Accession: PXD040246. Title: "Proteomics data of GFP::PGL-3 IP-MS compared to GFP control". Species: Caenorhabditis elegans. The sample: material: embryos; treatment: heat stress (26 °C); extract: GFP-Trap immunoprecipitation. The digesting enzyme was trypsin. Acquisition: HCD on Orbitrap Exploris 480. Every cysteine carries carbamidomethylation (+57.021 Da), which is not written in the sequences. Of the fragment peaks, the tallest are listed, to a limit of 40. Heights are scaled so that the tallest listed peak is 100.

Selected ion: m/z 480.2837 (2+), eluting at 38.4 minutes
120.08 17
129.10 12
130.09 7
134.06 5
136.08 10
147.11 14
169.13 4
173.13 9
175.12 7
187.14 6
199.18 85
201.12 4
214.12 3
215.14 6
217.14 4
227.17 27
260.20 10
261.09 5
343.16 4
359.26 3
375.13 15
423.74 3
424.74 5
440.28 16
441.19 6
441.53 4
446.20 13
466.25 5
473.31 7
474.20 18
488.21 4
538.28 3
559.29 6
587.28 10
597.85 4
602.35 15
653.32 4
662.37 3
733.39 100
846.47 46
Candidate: ILMENVIK, 0.95
Mods: none
Calculated monoisotopic mass: 958.5521 Da
Precursor mass error: +0.7 ppm
Bond coverage: 7 of 7
Annotation: y1-H2O at 129.10, y1-NH3 at 130.09, y1 at 147.11, a2 at 199.18, internal NV at 214.12, b2 at 227.17, y2 at 260.20, internal ME at 261.09, internal ENV at 343.16, y3 at 359.26, internal MEN at 375.13, y7++ at 423.74, y4 at 473.31, internal MENV at 474.20, internal LMEN at 488.21, y5 at 602.35, y6 at 733.39, y7 at 846.47